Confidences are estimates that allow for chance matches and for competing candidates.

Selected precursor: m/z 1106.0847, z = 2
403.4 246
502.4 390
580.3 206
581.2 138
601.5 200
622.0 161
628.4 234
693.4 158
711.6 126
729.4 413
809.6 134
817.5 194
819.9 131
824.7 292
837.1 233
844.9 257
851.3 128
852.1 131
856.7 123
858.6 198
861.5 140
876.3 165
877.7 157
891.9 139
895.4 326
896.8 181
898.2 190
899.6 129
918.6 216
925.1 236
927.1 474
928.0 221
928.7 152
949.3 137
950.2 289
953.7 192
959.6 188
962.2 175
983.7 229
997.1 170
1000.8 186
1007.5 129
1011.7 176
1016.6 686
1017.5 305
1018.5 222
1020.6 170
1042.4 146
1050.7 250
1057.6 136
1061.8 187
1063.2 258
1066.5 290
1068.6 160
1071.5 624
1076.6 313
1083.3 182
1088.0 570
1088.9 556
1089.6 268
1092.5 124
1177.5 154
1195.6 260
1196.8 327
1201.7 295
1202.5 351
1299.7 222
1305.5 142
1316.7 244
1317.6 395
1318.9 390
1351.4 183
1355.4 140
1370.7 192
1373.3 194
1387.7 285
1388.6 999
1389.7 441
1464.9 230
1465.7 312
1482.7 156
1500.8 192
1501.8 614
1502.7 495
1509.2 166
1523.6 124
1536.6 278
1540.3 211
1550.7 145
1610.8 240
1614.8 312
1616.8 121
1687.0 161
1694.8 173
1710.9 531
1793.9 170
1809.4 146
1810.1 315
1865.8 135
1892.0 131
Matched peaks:
403.4,y3
502.4,y4
580.3,b7-H2O
601.5,y5
693.4,b8-H2O
711.6,b8
729.4,y7
824.7,b9
858.6,y8
877.7,b10-H2O
895.4,b10
927.1,y19++
959.6,y9
1016.6,y10
1017.5,y10 isotope
1195.6,b13
1201.7,y12
1299.7,y13-NH3
1316.7,y13
1370.7,y14-NH3
1387.7,y14
1464.9,b16-H2O
1482.7,b16
1500.8,y15
1610.8,b18
Shortlist: {"ALSSPAALIADNAGTEGAVVVER": "99%"}
PTMs: none | Calculated monoisotopic mass: 2210.1543 Da | Precursor mass error: +0.3 ppm | Organism: Ceratopteris richardii | Observed mass: 2210.155 Da | Stretches of unproven order: A1-S4, P5-L8, N12-A13, G17-A18, V21-R23

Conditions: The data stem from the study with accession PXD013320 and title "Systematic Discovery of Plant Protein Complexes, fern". This sample is of Ceratopteris richardii origin. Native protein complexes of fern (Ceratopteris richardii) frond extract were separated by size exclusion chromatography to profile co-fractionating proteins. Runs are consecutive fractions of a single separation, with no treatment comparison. Conditions of this sample: run type: fraction series; material: frond extract; extract: native extract, size exclusion chromatography. Peptides were produced with trypsin as the protease. Run on Orbitrap Fusion. Fragment masses are of low resolution, good to about 0.5 m/z.